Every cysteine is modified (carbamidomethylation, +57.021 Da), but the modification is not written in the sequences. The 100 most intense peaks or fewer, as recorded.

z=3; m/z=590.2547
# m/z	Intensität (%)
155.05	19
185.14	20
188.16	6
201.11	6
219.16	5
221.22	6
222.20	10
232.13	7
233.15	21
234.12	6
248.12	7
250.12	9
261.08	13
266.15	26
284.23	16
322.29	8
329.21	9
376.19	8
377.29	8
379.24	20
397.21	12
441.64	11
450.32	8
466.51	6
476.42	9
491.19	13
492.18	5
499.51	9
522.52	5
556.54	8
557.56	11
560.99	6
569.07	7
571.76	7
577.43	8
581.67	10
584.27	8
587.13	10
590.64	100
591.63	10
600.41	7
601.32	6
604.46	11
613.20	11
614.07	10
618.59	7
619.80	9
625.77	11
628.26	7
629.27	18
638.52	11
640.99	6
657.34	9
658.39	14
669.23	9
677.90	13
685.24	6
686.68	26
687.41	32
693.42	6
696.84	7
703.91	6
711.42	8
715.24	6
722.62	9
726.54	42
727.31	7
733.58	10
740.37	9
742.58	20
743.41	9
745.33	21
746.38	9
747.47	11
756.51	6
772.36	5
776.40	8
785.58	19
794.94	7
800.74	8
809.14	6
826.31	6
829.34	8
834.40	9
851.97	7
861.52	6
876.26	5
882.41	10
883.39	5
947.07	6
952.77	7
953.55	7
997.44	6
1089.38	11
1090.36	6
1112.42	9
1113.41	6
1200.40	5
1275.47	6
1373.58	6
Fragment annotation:
y1 +K(+8.01)	155.05
y2 +E	284.23
y5 +NME	658.39
y6 +S	745.33
y7 +H	882.41
y7^2	441.64
y8 +D	997.44
y8^2	499.51
y9 +D	1112.42
y10 +Y	1275.47
y10^2	638.52
y11^2 +P	686.68
b3 +K(+8.01)ME	397.21
b5 +PY	657.34
b5^2	329.21
b6 +D	772.36
b10^2	613.20
b2-H2O	250.12
b3-H2O	379.24
b9^2 or y9^2	556.54
y10-H2O^2 or a5	629.27
y6 M+1	746.38
y7 M+1	883.39
y9 M+1	1113.41
Peptide call: K(+8.01)MEPYDDHSNMEEK(+8.01)
Confidence: very high, 99%
Other candidates: -
Modified residues: a heavy SILAC label on K1 and a heavy SILAC label on K14 | Molecular formula: C60[13C]12H109N15[15N]4O28S2 | Explained intensity: 26% | Cleavages seen: 10 of 13 | Protein match: HAUS augmin-like complex subunit 6 (HAUS6, Q7Z4H7) | Protein positions: 217-230 | Stretches of unproven order: K1-E3, M11-E12

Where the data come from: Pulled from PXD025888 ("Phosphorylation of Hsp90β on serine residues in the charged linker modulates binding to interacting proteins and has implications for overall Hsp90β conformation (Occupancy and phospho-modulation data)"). Sample origin: Homo sapiens. MS/MS acquired on Orbitrap Fusion. The fragment scans are low resolution (about ±0.5 m/z).